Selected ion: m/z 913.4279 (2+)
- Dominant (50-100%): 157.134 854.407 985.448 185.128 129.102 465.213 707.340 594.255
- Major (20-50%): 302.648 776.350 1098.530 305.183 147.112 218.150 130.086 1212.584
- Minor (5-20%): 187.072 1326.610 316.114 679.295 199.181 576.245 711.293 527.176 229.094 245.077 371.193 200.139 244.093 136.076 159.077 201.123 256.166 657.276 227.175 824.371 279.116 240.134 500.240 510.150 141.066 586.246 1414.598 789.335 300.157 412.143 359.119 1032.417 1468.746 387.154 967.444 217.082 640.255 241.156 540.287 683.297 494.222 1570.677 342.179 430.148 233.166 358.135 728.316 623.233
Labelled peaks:
mz,ion
147.112,y1
218.150,y2
305.183,y3
465.213,y4
594.255,y5
707.340,y6
854.407,y7
985.448,y8
1098.530,y9
1212.584,y10
1326.610,y11
1570.677,y13
185.128,b2
256.166,b3
371.193,b4
500.240,b5
728.316,b7
129.102,y1-H2O
130.086,y1-NH3
200.139,y2-H2O
201.123,y2-NH3
576.245,y5-H2O
967.444,y8-H2O
711.293,b7-NH3
824.371,b8-NH3
157.134,a2
141.066,int. SA-H2O
159.077,int. SA
187.072,int. AD
217.082,int. DE-CO
229.094,int. NN
244.093,int. EN
245.077,int. DE
279.116,int. MF
300.157,int. LAD
316.114,int. ADE
342.179,int. NNL
358.135,int. ENN
359.119,int. DEN
Peptide call: ALADENNLMFLEC[+57.0215]SAK
Probability correct: 0.99
Also possible: none close
Modifications: carbamidomethylation on C13
Error: +1.4 ppm
Bonds covered: 14 of 15
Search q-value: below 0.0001
From protein: Ras-related protein Rab-14 (EmuJ_000449500, A0A068Y4P5)
Protein's organism: Echinococcus multilocularis
Measured neutral mass: 1824.841 Da
Order not fixed by the main ion series: A1-L2

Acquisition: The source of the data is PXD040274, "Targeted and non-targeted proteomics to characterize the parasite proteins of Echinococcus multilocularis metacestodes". Derived from Echinococcus multilocularis. Recorded for this sample: material: metacestode vesicle tissue; method: nanoLC C18, Q Exactive, data-dependent label-free. Proteins were cut into peptides with trypsin. These are HCD spectra.